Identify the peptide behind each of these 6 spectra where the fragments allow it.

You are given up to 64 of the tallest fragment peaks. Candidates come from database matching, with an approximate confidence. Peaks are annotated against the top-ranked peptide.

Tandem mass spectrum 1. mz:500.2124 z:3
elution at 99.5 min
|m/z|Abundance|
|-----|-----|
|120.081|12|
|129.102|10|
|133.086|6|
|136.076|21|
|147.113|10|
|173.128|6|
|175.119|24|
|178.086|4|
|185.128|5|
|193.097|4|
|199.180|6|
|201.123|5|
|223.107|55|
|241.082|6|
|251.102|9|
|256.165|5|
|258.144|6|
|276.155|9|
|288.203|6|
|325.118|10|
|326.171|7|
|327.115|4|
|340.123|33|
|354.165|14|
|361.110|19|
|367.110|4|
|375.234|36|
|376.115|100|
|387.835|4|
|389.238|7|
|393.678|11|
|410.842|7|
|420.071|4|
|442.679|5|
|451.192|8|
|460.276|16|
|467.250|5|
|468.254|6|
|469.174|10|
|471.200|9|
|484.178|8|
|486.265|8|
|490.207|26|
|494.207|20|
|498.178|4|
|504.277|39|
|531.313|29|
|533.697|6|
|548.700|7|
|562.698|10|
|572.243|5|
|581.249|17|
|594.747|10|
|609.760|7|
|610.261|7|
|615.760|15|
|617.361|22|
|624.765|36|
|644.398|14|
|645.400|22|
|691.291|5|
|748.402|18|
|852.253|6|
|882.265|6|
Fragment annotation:
y1 +R 175.119
y2 +I 288.203
y3 +S 375.234
y4 +E 504.277
y5 +L 617.361
y6 +M 748.402
y7(2+) +D[Cation:K] 451.192
y9(2+) +PY 581.249
y9(3+) 387.835
y10(2+) +S 624.765
y11(3+) +Y 471.200
b2 +SY 251.102
b7 882.265
y4-18 486.265
y7-17(2+) 442.679
y9-18(2+) 572.243
y10-18(2+) 615.760
a2 223.107
precursor-18(3+) 494.207
imm(Y) 136.076
Potential peptides:
  SYSPYDMLESIR with a potassium ion in place of a proton (+37.956 Da); the site is not settled - 0.90
Measured neutral mass: 1497.615 Da

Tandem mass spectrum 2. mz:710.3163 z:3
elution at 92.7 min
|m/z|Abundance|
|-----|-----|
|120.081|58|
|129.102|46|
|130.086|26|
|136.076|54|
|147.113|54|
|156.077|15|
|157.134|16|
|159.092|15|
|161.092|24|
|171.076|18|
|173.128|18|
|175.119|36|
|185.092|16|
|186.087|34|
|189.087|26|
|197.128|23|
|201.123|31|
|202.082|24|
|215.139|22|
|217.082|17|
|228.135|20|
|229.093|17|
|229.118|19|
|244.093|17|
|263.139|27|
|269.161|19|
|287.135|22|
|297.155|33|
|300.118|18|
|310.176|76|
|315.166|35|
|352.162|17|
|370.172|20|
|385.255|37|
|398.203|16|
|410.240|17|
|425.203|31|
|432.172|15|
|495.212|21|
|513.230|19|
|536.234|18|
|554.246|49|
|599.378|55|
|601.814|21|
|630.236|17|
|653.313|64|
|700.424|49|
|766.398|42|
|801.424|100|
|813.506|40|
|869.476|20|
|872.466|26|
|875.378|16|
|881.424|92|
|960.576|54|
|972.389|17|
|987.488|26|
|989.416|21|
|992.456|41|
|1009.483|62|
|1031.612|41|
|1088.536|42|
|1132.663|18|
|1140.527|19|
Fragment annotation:
y1 +K 147.113
y2 +Y 310.176
y3 +D 425.203
y4 +E 554.246
y5 +V 653.313
y6 +L 766.398
y7 +D 881.424
y8 +Q 1009.483
y9 +M 1140.527
b2 +TS 189.087
b4 +QN[Deamidated] 432.172
b8 875.378
b9 +N 989.416
y1-18 129.102
y1-17 130.086
y4-18 536.234
y8-17 992.456
b2-18 171.076
b3-17 300.118
b6-18 630.236
b9-17 972.389
a2 161.092
imm(Y) 136.076
Potential peptides:
  TSQN[Deamidated]SELNNMQDLVEDYK - 0.50
  TSQ[Deamidated]NSELNNMQDLVEDYK - 0.45
Taxon: Homo sapiens
Measured neutral mass: 2127.927 Da

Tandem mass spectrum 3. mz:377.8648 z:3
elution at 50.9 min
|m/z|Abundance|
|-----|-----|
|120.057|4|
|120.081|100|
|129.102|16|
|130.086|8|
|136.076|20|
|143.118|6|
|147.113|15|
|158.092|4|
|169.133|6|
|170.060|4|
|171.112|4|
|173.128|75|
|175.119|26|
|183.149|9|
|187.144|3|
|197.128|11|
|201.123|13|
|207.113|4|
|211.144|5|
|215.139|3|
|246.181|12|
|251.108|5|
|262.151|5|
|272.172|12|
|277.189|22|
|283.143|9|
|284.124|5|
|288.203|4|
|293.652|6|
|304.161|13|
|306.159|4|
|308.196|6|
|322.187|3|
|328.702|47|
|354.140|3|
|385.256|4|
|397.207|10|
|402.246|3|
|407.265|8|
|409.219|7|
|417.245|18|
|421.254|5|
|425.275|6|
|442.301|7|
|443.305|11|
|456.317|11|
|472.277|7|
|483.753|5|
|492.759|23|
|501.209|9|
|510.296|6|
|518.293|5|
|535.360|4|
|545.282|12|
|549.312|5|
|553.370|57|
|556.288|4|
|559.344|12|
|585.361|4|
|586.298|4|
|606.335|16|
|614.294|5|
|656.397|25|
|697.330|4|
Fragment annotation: no assignments
Potential peptides: unassigned
Measured neutral mass: 1130.573 Da

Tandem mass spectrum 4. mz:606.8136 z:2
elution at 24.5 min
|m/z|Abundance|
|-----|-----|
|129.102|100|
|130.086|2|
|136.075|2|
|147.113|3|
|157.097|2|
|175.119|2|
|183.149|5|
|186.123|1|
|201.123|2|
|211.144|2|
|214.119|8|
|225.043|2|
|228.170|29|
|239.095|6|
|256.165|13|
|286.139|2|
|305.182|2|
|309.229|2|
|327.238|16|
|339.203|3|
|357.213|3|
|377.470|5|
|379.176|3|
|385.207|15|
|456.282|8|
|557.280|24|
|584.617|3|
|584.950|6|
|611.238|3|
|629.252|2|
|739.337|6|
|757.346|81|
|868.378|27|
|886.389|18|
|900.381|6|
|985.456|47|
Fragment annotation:
y1 +K 147.113
y3 +AS 305.182
y7 757.346
y7(2+) 379.176
y8 +E 886.389
y9 +V 985.456
y10(2+) +K 557.280
b2 +VK 228.170
b3 +V 327.238
b4 +E 456.282
y1-18 129.102
y1-17 130.086
y7-18 739.337
y8-18 868.378
b2-17 211.144
b3-18 309.229
int KVE-18 339.203
int KVE 357.213
int PSH[Oxidation]DAS 611.238
Potential peptides:
  VKVEPSH[Oxidation]DASK - 0.65
  VKVEP[Oxidation]SHDASK - 0.10
  something unlisted - 0.25
Measured neutral mass: 1211.613 Da

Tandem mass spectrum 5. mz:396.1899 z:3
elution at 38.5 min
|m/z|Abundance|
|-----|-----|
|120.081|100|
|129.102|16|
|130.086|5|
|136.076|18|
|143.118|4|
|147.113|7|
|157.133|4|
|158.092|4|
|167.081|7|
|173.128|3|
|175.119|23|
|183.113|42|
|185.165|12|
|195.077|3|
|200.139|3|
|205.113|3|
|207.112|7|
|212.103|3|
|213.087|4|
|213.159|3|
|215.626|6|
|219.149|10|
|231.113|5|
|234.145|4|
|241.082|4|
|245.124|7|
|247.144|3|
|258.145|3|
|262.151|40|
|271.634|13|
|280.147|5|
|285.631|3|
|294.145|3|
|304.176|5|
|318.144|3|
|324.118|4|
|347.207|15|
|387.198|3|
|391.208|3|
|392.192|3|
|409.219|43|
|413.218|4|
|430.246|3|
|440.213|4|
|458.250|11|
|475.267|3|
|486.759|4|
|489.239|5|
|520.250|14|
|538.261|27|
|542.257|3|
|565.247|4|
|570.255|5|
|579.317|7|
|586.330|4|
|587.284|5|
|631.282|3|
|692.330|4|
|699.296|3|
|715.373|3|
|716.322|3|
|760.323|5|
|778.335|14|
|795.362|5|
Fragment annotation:
y1 +R 175.119
y2 +S 262.151
y3 +F 409.219
y3(2+) 205.113
y4 +E 538.261
y8(2+) 520.250
b2 +FV 247.144
b6 778.335
y1-17 158.092
y2-17 245.124
y3-18 391.208
y3-17 392.192
a2 219.149
imm(F) 120.081
Potential peptides:
  FVMQE[Methyl]EFSR - 0.80
  something unlisted - 0.20
Measured neutral mass: 1185.548 Da

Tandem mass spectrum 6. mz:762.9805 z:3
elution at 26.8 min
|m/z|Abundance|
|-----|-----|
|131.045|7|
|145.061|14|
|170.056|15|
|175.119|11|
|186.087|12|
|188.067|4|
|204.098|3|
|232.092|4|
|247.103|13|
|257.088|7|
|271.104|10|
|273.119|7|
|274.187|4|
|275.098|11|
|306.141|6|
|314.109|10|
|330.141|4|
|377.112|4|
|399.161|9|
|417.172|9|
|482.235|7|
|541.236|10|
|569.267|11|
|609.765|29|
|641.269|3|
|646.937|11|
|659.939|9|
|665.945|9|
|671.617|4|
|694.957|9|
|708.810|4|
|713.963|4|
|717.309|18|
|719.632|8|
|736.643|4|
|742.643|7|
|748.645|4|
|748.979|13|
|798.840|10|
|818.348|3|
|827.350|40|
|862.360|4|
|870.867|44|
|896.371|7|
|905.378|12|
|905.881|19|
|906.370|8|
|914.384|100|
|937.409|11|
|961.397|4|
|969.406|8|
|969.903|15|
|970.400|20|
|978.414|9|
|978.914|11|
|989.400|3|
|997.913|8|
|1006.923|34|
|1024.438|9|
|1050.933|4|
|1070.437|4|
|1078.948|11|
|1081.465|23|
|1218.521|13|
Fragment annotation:
y1 +R 175.119
y4 +SGY 482.235
y5 +S 569.267
y9 937.409
y10 +S 1024.438
y11 +G 1081.465
y11(2+) 541.236
y12 +H 1218.521
y12(2+) 609.765
y14(2+) +SQ 717.309
y15(2+) +Y 798.840
y16(2+) +G 827.350
y17(2+) +S 870.867
y18(2+) +S 914.384
y19(2+) +Q 978.414
y20(2+) +G 1006.923
y20(3+) 671.617
y22(2+) +GS 1078.948
y22(3+) 719.632
b1 +[Carbamyl]-S 131.045
b2 +G 188.067
b3 +S 275.098
y16-18(2+) 818.348
y17-17(2+) 862.360
y18-18(2+) 905.378
y19-18(2+) 969.406
y19-17(2+) 969.903
y20-18(2+) 997.913
y22-17(2+) 1070.437
b2-18 170.056
b3-18 257.088
b4-18 314.109
a3 247.103
int GS 145.061
int GQ 186.087
int SSG 232.092
int SGQ 273.119
int GSGQ 330.141
int SSHS 399.161
y18-18(2+)+i 905.881
y19-17(2+)+i 970.400
y19(2+)+i 978.914
Potential peptides:
  [Carbamyl]-SGSGQSSGYSQHGSGSSHSSGYR - 0.90
Intensity explained: 82%
Backbone bonds with an ion: 16 of 22
Taxon: Homo sapiens
Measured neutral mass: 2285.920 Da

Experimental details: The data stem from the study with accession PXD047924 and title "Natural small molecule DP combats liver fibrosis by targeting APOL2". The biological source of the sample is Homo sapiens. LX-2 cells or lysates labeled with DP-PT probe (±DP competitor), UV 365 nm crosslinking, click chemistry with biotin-PEG4-azide, streptavidin pull-down, SDS-PAGE, in-gel digestion, nanoLC-MS/MS on Q Exactive Plus. Recorded for this sample: strain: LX-2; material: hepatic stellate cell lysate (in vitro labeling); comparison: 10 µM DP-PT probe versus 10 µM DP-PT probe plus 50 µM DP. The proteins were cleaved with trypsin. For these spectra the fragmentation method was HCD.